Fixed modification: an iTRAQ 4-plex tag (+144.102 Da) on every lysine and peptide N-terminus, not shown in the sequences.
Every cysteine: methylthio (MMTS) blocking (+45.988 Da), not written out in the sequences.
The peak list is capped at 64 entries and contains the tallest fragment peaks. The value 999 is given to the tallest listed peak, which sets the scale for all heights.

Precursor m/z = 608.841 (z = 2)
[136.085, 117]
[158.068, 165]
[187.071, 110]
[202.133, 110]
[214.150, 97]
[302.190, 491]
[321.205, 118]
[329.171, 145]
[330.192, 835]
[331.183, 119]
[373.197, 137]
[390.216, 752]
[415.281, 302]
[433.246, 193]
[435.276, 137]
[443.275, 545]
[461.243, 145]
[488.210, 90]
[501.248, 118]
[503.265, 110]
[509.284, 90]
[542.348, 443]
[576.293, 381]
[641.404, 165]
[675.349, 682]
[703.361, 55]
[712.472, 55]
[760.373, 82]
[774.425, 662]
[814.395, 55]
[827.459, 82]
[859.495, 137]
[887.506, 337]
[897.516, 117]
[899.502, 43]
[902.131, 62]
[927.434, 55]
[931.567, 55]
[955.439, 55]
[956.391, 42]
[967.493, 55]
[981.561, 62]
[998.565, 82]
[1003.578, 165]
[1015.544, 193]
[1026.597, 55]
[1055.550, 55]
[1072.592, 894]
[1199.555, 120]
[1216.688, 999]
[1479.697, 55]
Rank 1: GQIVVADASGR
Match confidence: confident
Close rivals: none close
Mods: only the fixed ones
Molecular formula: C48[13C]3H89N16[15N]O17
Backbone bonds with an ion: 6 of 10
Organism: Acidithiobacillus ferrooxidans
Fragment assignments:
390.216 → y4
675.349 → y7
774.425 → y8
887.506 → y9
1015.544 → y10
202.133 → b1
330.192 → b2
443.275 → b3
542.348 → b4
641.404 → b5
827.459 → b7
488.210 → y5-NH3
329.171 → y7-H2O^2
302.190 → a2
415.281 → a3
1216.688 → precursor
187.071 → int(AD)

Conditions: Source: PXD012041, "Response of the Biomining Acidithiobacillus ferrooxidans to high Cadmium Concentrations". Organism: Acidithiobacillus ferrooxidans ATCC 53993. The sample: strain: ATCC 53993; material: cells; itraq mix: control (114), adapted to 100 mM CdSO4 (115), 60 min shock in 75 mM CdSO4 (116). Digestion enzyme: trypsin. The mass spectrometer used for acquisition was TripleTOF 5600.